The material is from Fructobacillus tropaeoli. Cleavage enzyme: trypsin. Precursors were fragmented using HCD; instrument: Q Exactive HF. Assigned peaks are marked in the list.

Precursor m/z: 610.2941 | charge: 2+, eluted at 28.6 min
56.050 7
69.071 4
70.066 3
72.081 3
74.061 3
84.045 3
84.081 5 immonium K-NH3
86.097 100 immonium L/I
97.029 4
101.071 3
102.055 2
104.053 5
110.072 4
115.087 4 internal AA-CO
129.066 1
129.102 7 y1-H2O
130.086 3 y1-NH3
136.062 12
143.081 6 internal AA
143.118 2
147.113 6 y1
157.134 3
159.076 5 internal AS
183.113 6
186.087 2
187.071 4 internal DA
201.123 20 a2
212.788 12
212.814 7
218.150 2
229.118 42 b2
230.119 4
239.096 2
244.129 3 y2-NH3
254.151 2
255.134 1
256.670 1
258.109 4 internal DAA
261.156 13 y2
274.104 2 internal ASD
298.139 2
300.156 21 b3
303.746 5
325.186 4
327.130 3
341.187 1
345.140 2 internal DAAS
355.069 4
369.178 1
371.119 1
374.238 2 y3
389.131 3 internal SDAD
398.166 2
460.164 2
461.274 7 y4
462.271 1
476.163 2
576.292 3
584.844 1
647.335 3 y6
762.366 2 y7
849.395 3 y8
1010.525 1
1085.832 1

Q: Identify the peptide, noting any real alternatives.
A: IDAASDADSINK (prob. 99%)

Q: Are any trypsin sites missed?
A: None.

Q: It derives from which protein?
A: DUF1542 domain-containing protein (FTRO_0010680, A0A3F3GW66), residues 204 to 215.

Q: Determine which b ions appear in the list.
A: b2 and b3.